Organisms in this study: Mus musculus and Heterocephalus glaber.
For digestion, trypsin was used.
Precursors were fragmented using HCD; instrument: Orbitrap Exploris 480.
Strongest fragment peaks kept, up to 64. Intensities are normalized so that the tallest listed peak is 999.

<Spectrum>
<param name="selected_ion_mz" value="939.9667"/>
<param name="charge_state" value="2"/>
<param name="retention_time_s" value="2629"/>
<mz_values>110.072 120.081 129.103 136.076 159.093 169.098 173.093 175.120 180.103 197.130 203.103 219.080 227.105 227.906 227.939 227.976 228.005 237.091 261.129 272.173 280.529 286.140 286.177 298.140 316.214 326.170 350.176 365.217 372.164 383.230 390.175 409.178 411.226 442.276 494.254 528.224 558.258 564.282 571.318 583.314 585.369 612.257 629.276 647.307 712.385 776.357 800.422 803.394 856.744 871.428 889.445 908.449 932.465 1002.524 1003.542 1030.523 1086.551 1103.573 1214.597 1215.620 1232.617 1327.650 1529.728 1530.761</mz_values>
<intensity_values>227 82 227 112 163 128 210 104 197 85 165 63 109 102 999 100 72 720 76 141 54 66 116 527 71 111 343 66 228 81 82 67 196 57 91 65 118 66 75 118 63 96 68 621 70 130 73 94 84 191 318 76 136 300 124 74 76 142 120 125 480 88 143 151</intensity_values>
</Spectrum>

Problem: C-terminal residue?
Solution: Alanine, symbol A.

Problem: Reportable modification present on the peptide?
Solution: Yes, oxidation on M16.

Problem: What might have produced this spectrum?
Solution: TTWDGSKLITEPAEIM[Oxidation]A
Assignment confidence: confident, 99%

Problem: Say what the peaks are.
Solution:
imm W: 159.093
y2-CH4SO: 173.093
b2: 203.103
y2-H2O: 219.080
y2: 237.091
y3-CH4SO: 286.177
int. EPA: 298.140
y3: 350.176
int. PAEI: 411.226
int. PAEIM[Oxidation]: 558.258
y6: 647.307
b7: 776.357
b8-H2O: 871.428
b8: 889.445
b9: 1002.524
b10-NH3: 1086.551
b10: 1103.573
b11-H2O: 1214.597
b11: 1232.617

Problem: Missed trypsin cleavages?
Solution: Cleavage was missed after K7, for a total of 1.

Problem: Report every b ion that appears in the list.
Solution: b2, b7, b8, b9, b10 and b11.

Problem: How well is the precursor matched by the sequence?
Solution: A theoretical m/z of 939.9613 puts the error at +5.7 ppm.

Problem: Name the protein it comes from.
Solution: Adenylyl cyclase-associated protein (Cap2, A0AAX6PBB4, Heterocephalus glaber), residues 460 to 476; number of other genes with the same peptide: 1.